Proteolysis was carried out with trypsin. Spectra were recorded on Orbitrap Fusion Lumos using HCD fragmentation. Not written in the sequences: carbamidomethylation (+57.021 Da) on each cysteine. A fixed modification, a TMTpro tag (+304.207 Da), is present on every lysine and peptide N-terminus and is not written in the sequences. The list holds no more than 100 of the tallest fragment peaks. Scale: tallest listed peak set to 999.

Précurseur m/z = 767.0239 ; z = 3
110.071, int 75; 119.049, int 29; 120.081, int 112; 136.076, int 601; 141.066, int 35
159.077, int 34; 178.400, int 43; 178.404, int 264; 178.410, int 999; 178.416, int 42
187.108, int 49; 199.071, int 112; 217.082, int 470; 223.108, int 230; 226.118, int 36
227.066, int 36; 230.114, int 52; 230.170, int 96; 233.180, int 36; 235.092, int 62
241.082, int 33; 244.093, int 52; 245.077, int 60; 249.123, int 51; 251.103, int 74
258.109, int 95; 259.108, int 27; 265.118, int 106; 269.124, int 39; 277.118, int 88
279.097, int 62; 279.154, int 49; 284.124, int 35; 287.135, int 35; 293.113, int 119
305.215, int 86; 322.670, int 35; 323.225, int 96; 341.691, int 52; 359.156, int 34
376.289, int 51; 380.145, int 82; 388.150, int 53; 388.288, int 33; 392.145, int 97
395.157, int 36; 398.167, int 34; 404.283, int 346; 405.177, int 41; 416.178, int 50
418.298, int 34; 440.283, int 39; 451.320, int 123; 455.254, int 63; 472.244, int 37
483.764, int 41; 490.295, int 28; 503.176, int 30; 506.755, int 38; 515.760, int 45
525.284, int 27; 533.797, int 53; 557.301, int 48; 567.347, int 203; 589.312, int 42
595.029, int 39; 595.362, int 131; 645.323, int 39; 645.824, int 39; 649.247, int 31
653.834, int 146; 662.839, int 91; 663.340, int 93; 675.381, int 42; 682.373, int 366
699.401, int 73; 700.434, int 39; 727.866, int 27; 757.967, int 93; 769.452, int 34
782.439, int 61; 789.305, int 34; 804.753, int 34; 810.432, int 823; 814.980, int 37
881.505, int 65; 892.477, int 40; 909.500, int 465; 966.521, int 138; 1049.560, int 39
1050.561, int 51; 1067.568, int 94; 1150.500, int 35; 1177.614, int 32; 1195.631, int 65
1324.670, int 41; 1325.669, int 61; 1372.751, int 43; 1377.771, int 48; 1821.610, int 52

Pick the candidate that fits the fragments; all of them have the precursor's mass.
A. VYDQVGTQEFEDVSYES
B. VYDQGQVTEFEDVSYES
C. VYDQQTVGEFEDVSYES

Best fit: A

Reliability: confident
Peak identities:
235.092	y2 +ES
404.283	b1 +V
567.347	b2 +Y
682.373	b3 +D
810.432	b4 +Q
909.500	b5 +V
966.521	b6 +G
1067.568	b7 +T
1195.631	b8 +Q
1324.670	b9 +E
217.082	y2-H2O
380.145	y3-H2O
892.477	b5-NH3
1049.560	b7-H2O
1177.614	b8-H2O
376.289	a1
782.439	a4
881.505	a5
141.066	internal GT-H2O
159.077	internal GT
187.108	internal VS
223.108	internal SY-CO
227.066	internal ED-H2O
230.114	internal TQ
244.093	internal DQ
245.077	internal ED
249.123	internal EF-CO
251.103	internal SY
258.109	internal QE
259.108	internal EF-H2O
265.118	internal YE-CO
269.124	internal GTQ-H2O
277.118	internal EF
279.097	internal YD
287.135	internal GTQ
293.113	internal YE
359.156	internal TQE
392.145	internal FED
405.177	internal QEF
416.178	internal GTQE
120.081	imm. F
136.076	imm. Y
305.215	cleaved tag
1050.561	b7-H2O M+1
1325.669	b9 M+1